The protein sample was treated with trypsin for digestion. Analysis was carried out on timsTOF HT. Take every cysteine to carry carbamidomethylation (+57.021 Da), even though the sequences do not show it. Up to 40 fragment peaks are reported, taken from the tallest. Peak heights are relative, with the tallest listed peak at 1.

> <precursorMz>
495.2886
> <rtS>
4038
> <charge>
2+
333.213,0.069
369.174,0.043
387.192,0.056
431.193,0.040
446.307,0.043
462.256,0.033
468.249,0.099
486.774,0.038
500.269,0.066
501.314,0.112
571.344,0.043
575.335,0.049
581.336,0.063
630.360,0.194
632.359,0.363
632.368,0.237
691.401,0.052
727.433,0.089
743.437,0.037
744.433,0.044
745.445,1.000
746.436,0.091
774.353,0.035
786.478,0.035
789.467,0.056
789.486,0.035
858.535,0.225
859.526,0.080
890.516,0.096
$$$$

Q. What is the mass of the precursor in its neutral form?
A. From (m/z − 1.00728) × 2 we get 988.563 Da.

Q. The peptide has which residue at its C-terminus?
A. Lysine [K].

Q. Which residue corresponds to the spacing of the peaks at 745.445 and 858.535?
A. Observed difference: 113.090. Matching residue: leucine or isoleucine (L/I). Residue mass: 113.084.

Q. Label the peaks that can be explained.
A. 333.213 y3 | 575.335 y5 | 632.359 y6 | 745.445 y7 | 858.535 y8 | 727.433 y7-H2O | 486.774 prec-NH3 2+

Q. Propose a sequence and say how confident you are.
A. MLLGELSVK
Estimated confidence: very high, 99%

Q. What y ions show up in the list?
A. y3, y5, y6, y7 and y8.

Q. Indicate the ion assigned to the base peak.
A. Peak at m/z 745.445, assigned y7: the last 7 residues (LGELSVK), charge 1+.

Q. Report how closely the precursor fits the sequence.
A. Compared with the calculated m/z (495.2886), the error amounts to -0.1 ppm.